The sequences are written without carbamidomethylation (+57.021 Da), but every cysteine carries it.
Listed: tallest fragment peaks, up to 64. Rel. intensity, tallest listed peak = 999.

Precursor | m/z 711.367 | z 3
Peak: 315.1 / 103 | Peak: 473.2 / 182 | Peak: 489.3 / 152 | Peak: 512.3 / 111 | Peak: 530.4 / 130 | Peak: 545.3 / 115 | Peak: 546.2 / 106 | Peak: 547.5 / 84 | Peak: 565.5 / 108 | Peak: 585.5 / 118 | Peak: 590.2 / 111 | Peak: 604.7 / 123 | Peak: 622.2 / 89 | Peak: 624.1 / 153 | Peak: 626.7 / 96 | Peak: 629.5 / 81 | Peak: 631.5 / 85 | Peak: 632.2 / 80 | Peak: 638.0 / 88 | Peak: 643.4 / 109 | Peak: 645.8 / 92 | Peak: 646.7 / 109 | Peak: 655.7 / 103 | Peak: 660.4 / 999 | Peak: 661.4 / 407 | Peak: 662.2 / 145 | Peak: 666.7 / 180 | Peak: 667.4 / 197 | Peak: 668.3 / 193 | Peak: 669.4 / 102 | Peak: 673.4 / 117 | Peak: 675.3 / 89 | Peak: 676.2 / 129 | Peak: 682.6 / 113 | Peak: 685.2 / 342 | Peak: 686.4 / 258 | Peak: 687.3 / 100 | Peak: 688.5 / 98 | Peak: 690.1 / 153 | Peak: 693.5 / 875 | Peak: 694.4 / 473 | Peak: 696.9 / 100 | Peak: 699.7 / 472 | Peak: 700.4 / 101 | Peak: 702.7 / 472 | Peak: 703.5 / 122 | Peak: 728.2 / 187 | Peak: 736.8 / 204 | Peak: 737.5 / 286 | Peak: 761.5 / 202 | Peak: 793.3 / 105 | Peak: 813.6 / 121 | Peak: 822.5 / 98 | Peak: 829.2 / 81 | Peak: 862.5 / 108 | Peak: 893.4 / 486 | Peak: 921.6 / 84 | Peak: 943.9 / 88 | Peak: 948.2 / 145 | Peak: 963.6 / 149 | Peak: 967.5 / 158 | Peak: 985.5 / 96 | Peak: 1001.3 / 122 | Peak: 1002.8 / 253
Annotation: b3+ (315.1); b5+ (489.3); y5-H2O+ (545.3); b12++ (585.5); y6+ (660.4); y6+ isotope (661.4); b7+ (685.2); b15++ (736.8); y7+ (761.5); b8+ or y16-H2O++ (813.6); y16++ (822.5); b17++ (829.2); y8+ (862.5); b18++ (893.4); y9+ (963.6); y20++ (1002.8)
Suggested sequence: KADSSPVKAGVETTTPSKQSN (confident)
Calculated mass: 2131.0757 Da | Explained intensity: 34% | Bond coverage: 10 of 20 | Precursor neutral mass: 2131.079 Da | Order taken from the database: A2-D3, P6-V7, K8-E12, P16-S17, Q19-N21

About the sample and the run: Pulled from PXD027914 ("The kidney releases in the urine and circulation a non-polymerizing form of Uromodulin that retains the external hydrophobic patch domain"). Species of origin: Homo sapiens. Conditions of this sample: method: Orbitrap Fusion Lumos, chymotrypsin digest, CID. The enzyme used for digestion was chymotrypsin. MS2 fragmentation method: CID. MS2 resolution: low (0.5 m/z tolerance).